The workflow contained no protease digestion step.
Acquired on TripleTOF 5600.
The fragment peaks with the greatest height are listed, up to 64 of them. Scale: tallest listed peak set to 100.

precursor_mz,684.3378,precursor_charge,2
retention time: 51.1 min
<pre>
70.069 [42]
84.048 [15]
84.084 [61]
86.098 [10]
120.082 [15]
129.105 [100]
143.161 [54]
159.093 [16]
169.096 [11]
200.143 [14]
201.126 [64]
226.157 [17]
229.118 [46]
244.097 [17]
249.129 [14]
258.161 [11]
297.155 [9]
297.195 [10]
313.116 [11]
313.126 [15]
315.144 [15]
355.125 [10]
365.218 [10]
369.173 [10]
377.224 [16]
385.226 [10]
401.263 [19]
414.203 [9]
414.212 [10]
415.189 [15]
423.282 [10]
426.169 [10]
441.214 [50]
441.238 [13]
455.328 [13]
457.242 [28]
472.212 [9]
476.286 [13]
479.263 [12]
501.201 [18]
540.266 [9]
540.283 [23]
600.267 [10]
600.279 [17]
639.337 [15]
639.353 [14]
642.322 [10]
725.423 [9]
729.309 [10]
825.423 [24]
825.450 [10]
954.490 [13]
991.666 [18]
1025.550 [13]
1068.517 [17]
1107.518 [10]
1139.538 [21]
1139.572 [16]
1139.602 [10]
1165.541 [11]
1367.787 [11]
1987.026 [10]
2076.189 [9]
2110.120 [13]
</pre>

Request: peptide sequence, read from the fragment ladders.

Taking the precursor at m/z 684.3378 with its charge of 2+, we get a neutral mass of 1366.661 Da.

y series, reading in from the C-terminus, initial value water plus a proton (19.018):
y2 313.126: +294.108 = possibly F + M(+15.99), or M + Y
y3 441.214: +128.088 = K
y4 540.283: +99.069 = V
y5 639.353: +99.070 = V
y6 825.423: +186.070 = W
y(n) 1068.517: +243.094 = possibly D + Q, or E + N, or G + W
y(n) 1139.572: +71.055 = A
Step from the last y ion to MH+: 228.10 = possibly D + L/I, or E + V, or M + P, or N + N

b ladder, starting at 1.007 for a proton, read from the N-terminus:
b2 229.118: +228.111 = possibly D + L/I, or E + V, or M + P
b(n) 415.189: +186.071 = possibly W, or A + D, or E + G
b(n) 472.212: +57.023 = G
b(n) 729.309: +257.097 = possibly A + W, or E + Q

Across the two ladders, b 415.189 to the complement of y 1068.517: 115.03 = D
Across the two ladders, b 472.212 to the complement of y 825.423: 71.04 = A

These singly charged ions give only part of the sequence: [228.111]ADGAWVVK[294.108].

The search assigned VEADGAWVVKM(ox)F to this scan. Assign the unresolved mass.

The gap of 228.111 is VE, calculated 228.111.
The gap of 294.108 is M(ox)F, calculated 294.104.
The peptide's calculated mass is 1366.659 Da.

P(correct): 99%
Fragment matches:
  313.126 y2 +M(ox)F
  441.214 y3 +K
  540.283 y4 +V
  639.353 y5 +V
  825.423 y6 +W
  1068.517 y9 +DGA
  1139.572 y10 +A
  229.118 b2 +VE
  415.189 b4 +AD
  472.212 b5 +G
  729.309 b7 +AW
  476.286 y4-CH4SO
  201.126 a2
  315.144 int. GAW
  385.226 int. WVV
  414.212 int. GAWV
  120.082 F immonium
  159.093 W immonium